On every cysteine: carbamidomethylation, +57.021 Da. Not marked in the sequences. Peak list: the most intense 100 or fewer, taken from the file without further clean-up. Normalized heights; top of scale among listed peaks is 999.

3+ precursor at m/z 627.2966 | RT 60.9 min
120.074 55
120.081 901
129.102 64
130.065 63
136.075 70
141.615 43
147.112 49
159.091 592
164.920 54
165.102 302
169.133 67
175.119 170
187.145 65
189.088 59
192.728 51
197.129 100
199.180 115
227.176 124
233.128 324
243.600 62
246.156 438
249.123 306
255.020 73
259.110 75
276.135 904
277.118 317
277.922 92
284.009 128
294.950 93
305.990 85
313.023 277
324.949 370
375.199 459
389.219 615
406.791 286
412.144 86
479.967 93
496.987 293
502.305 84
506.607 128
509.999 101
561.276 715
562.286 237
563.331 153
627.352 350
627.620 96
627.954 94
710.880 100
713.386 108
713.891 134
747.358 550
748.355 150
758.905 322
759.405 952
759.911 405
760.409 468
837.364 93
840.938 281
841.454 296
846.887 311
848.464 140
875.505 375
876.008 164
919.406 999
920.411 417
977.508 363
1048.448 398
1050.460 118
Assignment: FQIINNTEGDWWEAR as its M+1 isotope
Est. probability: 0.90
Mods: none; Molecular formula: C85H119N23O26; Explained intensity: 44%; Bond coverage: 10 of 14; Species: Homo sapiens; Precursor neutral mass: 1878.868 Da (M+1 peak); Residues the ladder does not order: F1-Q2, N5-T7, G9-D10
Peaks accounted for: 120.08 F immonium | 159.09 W immonium | 175.12 y1 | 199.18 int(II-CO) | 227.18 int(II) | 246.16 y2 | 259.11 b2-NH3 | 276.14 b2 | 375.20 y3 | 389.22 b3 | 502.31 b4 | 561.28 y4 | 747.36 y5 | 748.36 y5 M+1 | 919.41 y7 | 920.41 y7 M+1 | 1048.45 y8

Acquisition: Sampled organism(s): Homo sapiens. The enzyme used for digestion was trypsin. Fragmentation | HCD.